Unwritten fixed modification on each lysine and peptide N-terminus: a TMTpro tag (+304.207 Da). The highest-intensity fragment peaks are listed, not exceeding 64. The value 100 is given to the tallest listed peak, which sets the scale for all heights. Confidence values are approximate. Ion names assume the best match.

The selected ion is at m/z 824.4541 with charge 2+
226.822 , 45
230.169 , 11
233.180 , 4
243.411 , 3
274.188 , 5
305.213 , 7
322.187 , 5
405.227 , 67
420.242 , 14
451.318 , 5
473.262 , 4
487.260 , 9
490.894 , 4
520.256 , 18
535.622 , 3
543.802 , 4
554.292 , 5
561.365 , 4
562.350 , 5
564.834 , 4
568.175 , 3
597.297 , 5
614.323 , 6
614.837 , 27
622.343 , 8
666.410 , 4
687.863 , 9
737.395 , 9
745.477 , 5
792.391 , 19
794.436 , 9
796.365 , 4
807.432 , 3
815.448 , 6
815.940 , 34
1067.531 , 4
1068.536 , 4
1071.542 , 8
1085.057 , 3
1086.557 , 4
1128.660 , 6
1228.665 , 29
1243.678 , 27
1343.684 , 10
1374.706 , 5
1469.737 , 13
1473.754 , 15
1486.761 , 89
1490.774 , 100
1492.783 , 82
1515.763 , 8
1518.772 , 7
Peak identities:
274.188: y2 +VR
405.227: y3 +M
520.256: y4 +D
796.365: y6 +FE
1228.665: y7 +K
614.837: y7 2+
420.242: b1 +D
1128.660: b4 +KFE
564.834: b4 2+
1243.678: b5 +D
622.343: b5 2+
1374.706: b6 +M
687.863: b6 2+
737.395: b7 2+ +V
815.448: parent-H2O 2+
815.940: parent-NH3 2+
305.213: tag ion
Matches:
#1 DKFEDMVR: 0.95
Molecular formula: C60[13C]14H120N14[15N]4O21S | Precursor error: -0.7 ppm | Observed mass: 1646.894 Da

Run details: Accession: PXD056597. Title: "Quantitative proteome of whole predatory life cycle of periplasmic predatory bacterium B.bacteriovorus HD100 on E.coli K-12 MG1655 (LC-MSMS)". The sample was obtained from Bdellovibrio bacteriovorus HD100. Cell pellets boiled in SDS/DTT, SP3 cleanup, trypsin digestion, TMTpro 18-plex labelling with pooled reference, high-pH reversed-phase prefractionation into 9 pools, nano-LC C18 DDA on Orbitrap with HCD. Sample conditions: strain: HD100 and K-12 MG1655; material: cell pellet; genotype: wild type; medium: Ca/HEPES buffer. Enzymatic digestion was performed using trypsin. The instrument was Orbitrap Fusion Lumos.